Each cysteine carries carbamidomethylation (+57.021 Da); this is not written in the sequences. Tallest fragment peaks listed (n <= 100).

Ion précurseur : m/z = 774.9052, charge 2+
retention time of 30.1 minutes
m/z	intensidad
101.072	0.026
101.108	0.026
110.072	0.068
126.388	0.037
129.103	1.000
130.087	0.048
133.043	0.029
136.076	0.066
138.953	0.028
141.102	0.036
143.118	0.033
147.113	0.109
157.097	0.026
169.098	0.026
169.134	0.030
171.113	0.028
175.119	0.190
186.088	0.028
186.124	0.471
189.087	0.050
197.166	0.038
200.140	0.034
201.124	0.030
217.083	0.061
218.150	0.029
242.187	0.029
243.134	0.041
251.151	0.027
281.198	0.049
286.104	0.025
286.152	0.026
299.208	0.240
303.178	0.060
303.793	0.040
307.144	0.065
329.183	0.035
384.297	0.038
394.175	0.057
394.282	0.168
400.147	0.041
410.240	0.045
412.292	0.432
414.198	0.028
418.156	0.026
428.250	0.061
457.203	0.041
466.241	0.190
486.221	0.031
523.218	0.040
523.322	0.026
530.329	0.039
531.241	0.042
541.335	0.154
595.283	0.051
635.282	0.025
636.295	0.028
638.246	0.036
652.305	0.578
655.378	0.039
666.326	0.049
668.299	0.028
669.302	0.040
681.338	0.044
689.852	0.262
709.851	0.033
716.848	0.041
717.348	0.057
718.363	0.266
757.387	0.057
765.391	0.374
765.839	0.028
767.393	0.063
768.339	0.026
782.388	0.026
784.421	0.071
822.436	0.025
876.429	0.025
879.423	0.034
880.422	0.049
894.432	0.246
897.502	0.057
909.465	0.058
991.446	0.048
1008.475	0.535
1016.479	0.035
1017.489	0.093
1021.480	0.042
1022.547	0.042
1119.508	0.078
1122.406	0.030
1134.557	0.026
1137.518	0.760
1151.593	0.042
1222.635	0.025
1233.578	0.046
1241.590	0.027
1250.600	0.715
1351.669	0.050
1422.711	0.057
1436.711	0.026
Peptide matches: {"IGKLENEIGEYQR": 0.99}
Calculated monoisotopic mass: 1547.7944 Da; Intensity explained: 67%; Bond coverage: 12 of 12; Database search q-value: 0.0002; Protein match: Major antigen-like (LOC116302483, A0A6P8IMP2); Location: 2092-2104; Neutral mass: 1547.796 Da; Residues whose order the peaks leave open: none
Fragment matches: 1137.518 (y9+) | 1250.600 (y10+) | 652.305 (y5+) | 1008.475 (y8+) | 186.124 (int. GK) | 412.292 (b4+) | 765.391 (y6+) | 718.363 (y12++) | 689.852 (y11++) | 894.432 (y7+) | 299.208 (b3+) | 175.119 (y1+) | 466.241 (y3+) | 394.282 (b4-H2O+) | 541.335 (b5+) | 1119.508 (y9-H2O+) | 784.421 (b7+) | 136.076 (imm. Y) | 767.393 (b7-NH3+) | 428.250 (int. GKLE) | 303.178 (y2+) | 897.502 (b8+) | 595.283 (y4+) | 281.198 (b3-H2O+) | 991.446 (y8-NH3+) | 1233.578 (y10-NH3+) | 681.338 (y11-NH3++) | 243.134 (int. LE) | 655.378 (b6+) | 384.297 (a4+) | 143.118 (a2+) | 709.851 (y12-NH3++) | 486.221 (int. LENE) | 242.187 (int. KL) | 171.113 (b2+) | 414.198 (int. NEIG) | 523.322 (b5-H2O+) | 101.108 (imm. K) | 286.152 (y2-NH3+) | 101.072 (imm. Q) | 635.282 (y5-NH3+) | 876.429 (y7-H2O+)

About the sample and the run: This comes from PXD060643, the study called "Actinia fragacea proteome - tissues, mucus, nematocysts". The sample under study is from Actinia fragacea. Sample conditions: extract: SDT buffer protein extract, trypsin digest. enzyme=trypsin. Instrument: Q Exactive HF, HCD.